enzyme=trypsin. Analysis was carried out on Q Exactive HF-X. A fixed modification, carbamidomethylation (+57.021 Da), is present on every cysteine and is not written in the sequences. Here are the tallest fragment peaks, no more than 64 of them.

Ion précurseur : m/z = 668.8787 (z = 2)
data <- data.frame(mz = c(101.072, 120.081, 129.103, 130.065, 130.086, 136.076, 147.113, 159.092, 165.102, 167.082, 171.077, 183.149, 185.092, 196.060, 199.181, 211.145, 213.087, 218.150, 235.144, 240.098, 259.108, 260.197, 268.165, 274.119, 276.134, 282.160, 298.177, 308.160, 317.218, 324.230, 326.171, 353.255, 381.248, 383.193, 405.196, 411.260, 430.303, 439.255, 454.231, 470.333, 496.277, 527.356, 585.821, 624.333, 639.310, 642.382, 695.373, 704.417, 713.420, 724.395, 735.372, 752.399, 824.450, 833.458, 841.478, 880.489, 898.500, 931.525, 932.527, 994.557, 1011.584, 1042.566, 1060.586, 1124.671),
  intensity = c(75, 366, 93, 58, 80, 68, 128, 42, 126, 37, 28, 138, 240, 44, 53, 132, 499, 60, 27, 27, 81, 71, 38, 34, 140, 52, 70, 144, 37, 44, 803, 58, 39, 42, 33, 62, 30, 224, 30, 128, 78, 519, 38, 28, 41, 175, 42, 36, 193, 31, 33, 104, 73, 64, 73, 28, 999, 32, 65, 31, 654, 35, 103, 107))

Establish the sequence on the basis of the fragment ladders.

Taking the precursor at m/z 668.8787 with its charge of 2+, we get a neutral mass of 1335.743 Da.

With water plus a proton (19.018) as the starting point, the y ladder from the C-terminus reads:
y1 147.113: +128.095 = K
y2 260.197: +113.084 = L/I
y4 470.333: +210.136 = a gap, perhaps L/I + P
y5 527.356: +57.023 = G
y6 642.382: +115.026 = D
y7 713.420: +71.038 = A
y8 841.478: +128.058 = Q
y9 898.500: +57.022 = G
y10 1011.584: +113.084 = L/I
y11 1124.671: +113.087 = L/I
Gap between the last y ion and the whole peptide (MH+): 212.08 = a gap, perhaps D + P

b ladder (N-terminus first), start = proton (1.007):
b2 213.087: +212.080 = a gap, perhaps D + P
b3 326.171: +113.084 = L/I
b4 439.255: +113.084 = L/I
b5 496.277: +57.022 = G
b6 624.333: +128.056 = Q
b7 695.373: +71.040 = A

Together the steps give {212.080}LLGQADG{210.136}LK, with each open stretch written as its mass. L = Leu or Ile.

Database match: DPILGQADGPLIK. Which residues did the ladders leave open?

Gap 212.080 -> DP (212.080)
Gap 210.136 -> PL (210.137)
Calculated mass 1335.740 Da; observed 1335.743 Da.

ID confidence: confident
Explained peaks: immonium Q at 101.072, y(1)-H2O at 129.103, y(1)-NH3 at 130.086, y(1) at 147.113, int PI-CO at 183.149, a(2) at 185.092, int PI at 211.145, b(2) at 213.087, y(2) at 260.197, int GPL at 268.165, a(3) at 298.177, b(3)-H2O at 308.160, int PIL at 324.230, b(3) at 326.171, int PILG at 381.248, int DGPL at 383.193, a(4) at 411.260, b(4) at 439.255, y(4) at 470.333, b(5) at 496.277, y(5) at 527.356, b(6) at 624.333, y(6) at 642.382, b(7) at 695.373, y(7) at 713.420, y(8)-NH3 at 824.450, y(8) at 841.478, y(9)-H2O at 880.489, y(9) at 898.500, y(10)-NH3 at 994.557, y(10) at 1011.584, y(11) at 1124.671